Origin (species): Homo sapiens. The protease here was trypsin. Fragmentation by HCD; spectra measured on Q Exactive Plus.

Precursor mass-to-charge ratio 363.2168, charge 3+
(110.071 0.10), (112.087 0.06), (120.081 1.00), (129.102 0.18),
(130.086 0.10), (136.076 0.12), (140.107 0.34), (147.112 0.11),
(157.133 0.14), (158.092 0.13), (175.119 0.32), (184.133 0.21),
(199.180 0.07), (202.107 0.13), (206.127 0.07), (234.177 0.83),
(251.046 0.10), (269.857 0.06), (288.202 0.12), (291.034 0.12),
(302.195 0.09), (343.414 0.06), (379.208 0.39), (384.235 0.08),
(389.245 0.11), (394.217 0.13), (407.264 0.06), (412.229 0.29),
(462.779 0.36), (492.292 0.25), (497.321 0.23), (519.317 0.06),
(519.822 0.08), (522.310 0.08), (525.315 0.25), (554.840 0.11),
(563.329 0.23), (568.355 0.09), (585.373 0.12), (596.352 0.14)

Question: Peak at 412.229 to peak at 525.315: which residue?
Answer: Gap of 113.086 observed, consistent with residue mass 113.084 for leucine or isoleucine (L/I).

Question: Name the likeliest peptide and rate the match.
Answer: RAPSIALGFR
Certainty: 0.99
Other candidates: none

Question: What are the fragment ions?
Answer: y1 = 175.119; y3 = 379.208; y4 = 492.292; y5 = 563.329; b4 = 412.229; b5 = 525.315; b6 = 596.352; y1-NH3 = 158.092; b4-H2O = 394.217; a4 = 384.235; a5 = 497.321; a6 = 568.355; imm. R-NH3 = 112.087; imm. F = 120.081

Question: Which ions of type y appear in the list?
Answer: y1, y3, y4 and y5.

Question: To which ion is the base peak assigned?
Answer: m/z 120.081, ion imm. F, the immonium ion of phenylalanine.